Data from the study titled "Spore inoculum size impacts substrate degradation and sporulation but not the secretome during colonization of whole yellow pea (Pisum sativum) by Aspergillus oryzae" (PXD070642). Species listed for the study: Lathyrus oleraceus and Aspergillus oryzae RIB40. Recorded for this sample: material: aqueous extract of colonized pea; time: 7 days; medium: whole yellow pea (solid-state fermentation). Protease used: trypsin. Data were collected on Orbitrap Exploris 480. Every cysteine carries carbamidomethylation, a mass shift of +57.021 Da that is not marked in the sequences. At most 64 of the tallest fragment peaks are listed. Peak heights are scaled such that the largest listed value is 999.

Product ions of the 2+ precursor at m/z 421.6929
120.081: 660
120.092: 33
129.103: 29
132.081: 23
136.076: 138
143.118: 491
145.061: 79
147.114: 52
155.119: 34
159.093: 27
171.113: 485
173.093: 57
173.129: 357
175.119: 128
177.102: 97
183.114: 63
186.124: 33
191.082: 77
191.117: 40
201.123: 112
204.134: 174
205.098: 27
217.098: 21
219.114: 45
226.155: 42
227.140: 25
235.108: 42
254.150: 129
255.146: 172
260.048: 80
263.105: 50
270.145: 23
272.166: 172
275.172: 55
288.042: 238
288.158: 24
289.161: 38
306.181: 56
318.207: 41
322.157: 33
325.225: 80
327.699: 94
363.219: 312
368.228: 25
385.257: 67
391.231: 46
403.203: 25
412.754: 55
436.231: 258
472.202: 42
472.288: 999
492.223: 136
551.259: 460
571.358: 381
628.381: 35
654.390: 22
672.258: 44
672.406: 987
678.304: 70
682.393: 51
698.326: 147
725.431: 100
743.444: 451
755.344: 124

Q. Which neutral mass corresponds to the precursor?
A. The m/z less the proton mass (1.00728), all multiplied by 2, is 841.371 Da.

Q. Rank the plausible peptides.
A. SGFDFNR
P(correct): 0.99
Other candidates: nothing close

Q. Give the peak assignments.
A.
ion	m/z
y1	175.119
y2	289.161
y3	436.231
y4	551.259
y5	698.326
y6	755.344
b2	145.061
imm F	120.081
Probably co-isolated: VATVSLPR, 2+, precursor 421.76. Ions: b2 171.113, y3 385.257, y4 472.288, y5 571.358, y6 672.406, y7 743.444